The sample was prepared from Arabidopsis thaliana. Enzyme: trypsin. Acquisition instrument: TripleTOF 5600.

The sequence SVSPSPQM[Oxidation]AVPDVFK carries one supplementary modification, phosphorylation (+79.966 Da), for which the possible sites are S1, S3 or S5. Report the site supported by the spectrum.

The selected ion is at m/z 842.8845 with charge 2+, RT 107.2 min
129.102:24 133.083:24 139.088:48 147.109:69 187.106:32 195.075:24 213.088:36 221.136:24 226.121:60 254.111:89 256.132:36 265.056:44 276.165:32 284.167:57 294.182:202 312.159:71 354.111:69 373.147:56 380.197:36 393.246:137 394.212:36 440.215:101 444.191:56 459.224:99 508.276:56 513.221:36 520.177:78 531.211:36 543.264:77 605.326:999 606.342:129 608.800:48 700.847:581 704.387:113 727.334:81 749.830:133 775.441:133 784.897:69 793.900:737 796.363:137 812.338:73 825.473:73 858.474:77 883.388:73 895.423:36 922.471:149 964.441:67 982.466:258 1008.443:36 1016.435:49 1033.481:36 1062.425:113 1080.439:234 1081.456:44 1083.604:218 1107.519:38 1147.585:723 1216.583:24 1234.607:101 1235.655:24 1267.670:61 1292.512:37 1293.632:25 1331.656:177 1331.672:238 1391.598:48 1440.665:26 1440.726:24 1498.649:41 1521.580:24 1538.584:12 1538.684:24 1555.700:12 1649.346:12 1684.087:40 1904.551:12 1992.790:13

Evidence: b2 at 187.106, y13++ at 749.830 and y13 at 1498.649. Fits S3. Does not fit S1. Supporting ion data: b3 at 354.111, y11 at 1234.607 and y12 at 1331.672. Fit: S3, not S5. Localized to S3: SVS[Phospho]PSPQM[Oxidation]AVPDVFK.

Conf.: confident
Explained peaks: 294.18 = y2, 393.25 = y3, 508.28 = y4, 605.33 = y5, 704.39 = y6, 775.44 = y7, 922.47 = y8, 1147.59 = y10, 1234.61 = y11, 1331.67 = y12, 1498.65 = y13, 749.83 = y13++, 187.11 = b2, 354.11 = b3, 1080.44 = b10, 1292.51 = b12, 1391.60 = b13, 1538.68 = b14, 129.10 = y1-H2O, 858.47 = y8-CH4SO, 1216.58 = y11-H2O, 608.80 = y11-H2O++, 1267.67 = y12-CH4SO, 700.85 = y13-H3PO4++, 256.13 = b3-H3PO4, 440.22 = b5-H3PO4, 520.18 = b5-H2O, 883.39 = b9-H3PO4, 982.47 = b10-H3PO4, 1016.44 = b10-CH4SO, 1062.43 = b10-H2O, 1293.63 = b13-H3PO4, 1440.67 = b14-H3PO4, 793.90 = parent-H3PO4++, 213.09 = internal PD, 265.06 = internal S[Phospho]P, 444.19 = internal PQM[Oxidation]A, 459.22 = internal PDVF